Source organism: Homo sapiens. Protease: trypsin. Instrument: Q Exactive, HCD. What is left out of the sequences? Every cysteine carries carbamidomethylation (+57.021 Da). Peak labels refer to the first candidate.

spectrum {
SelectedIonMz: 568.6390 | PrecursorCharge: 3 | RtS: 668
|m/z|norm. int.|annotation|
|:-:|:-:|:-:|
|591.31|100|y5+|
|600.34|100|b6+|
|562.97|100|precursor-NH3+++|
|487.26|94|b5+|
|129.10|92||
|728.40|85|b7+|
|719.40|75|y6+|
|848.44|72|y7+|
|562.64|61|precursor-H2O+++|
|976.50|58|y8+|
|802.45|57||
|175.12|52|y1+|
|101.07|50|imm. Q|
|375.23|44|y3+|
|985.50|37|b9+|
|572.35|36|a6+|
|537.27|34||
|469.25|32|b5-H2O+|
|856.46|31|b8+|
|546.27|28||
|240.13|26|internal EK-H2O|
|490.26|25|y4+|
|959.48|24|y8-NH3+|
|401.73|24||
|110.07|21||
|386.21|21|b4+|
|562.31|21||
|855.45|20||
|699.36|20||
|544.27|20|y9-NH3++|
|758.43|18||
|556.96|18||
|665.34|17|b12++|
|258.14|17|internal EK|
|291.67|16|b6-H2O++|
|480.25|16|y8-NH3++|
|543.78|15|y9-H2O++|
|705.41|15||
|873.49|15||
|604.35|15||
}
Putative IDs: {"RSAATLQQEKTDTVR": 0.99}
PTMs: none | Formula: C69H122N24O26 | Theoretical neutral mass: 1702.8962 Da | Error: -0.6 ppm | Backbone bonds with an ion: 10 of 14 | Protein: Fibulin-1 (FBLN1, P23142) | Organism: Homo sapiens | Precursor neutral mass: 1702.895 Da | Order not fixed by the main ion series: R1-A4, T13-V14